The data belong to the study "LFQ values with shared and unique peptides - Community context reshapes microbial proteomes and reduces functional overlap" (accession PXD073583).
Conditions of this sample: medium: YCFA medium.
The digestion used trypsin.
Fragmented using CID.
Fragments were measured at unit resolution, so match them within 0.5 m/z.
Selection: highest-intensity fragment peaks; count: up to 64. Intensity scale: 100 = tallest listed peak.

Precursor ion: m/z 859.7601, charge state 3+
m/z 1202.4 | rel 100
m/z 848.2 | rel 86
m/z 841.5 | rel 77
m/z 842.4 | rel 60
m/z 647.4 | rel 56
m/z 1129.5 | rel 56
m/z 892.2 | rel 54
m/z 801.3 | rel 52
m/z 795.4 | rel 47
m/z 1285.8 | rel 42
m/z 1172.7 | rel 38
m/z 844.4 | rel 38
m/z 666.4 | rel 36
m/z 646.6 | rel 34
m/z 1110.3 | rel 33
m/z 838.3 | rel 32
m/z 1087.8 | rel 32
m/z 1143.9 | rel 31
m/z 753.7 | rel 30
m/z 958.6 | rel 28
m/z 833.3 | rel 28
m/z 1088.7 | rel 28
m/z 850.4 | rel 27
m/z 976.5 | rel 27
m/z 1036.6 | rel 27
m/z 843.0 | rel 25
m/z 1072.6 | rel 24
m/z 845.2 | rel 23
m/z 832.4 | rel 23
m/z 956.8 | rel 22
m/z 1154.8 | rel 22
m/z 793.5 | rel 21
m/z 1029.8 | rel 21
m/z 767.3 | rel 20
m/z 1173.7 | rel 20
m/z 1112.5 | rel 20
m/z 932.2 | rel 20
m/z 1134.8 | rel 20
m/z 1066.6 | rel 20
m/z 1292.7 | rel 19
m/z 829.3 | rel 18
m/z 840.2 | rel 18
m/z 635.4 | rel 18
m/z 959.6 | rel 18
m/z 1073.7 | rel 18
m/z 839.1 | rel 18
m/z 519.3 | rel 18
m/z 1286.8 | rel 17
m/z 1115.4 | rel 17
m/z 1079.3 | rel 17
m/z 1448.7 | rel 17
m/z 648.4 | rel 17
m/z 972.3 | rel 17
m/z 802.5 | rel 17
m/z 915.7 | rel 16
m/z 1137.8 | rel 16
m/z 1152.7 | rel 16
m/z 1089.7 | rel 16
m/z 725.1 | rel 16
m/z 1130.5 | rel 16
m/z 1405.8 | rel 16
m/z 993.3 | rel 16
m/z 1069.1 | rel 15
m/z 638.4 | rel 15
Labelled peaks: 519.3 (y(5)) | 666.4 (y(6)) | 795.4 (y(7)) | 958.6 (y(8)) | 1072.6 (y(9)) | 1129.5 (y(10)) | 1292.7 (y(11)) | 1405.8 (y(12)) | 915.7 (y(16)++) | 972.3 (y(17)++) | 1036.6 (y(18)++) | 1143.9 (y(20)++) | 635.4 (b(5)) | 976.5 (b(8)) | 1172.7 (b(10)) | 1285.8 (b(11)) | 1448.7 (b(12)) | 725.1 (b(12)++) | 753.7 (b(13)++) | 892.2 (b(15)++) | 956.8 (b(16)++) | 1152.7 (b(20)++) | 1202.4 (b(21)++) | 1112.5 (y(10)-NH3) | 844.4 (b(7)-H2O) | 1154.8 (b(10)-H2O) | 845.2 (b(7)-H2O iso1) | 959.6 (y(8) iso1) | 1130.5 (y(10) iso1) | 1173.7 (b(10) iso1) | 1286.8 (b(11) iso1)
Putative peptide: YQLTELNNPVLYGNYEFSTGVR (99%)
Modified residues: none
Monoisotopic mass: 2576.2547 Da
Matched intensity: 49%
Bonds covered: 15 of 21
Source protein: Diguanylate cyclase (GGDEF) domain-containing protein (SAMN02745229_01050, A0A1M5WKE3)
Location: 160-181
Species: Butyrivibrio fibrisolvens
Residues the ladder does not order: Y1-Q2, L3-T4, P9-V10, S18-G20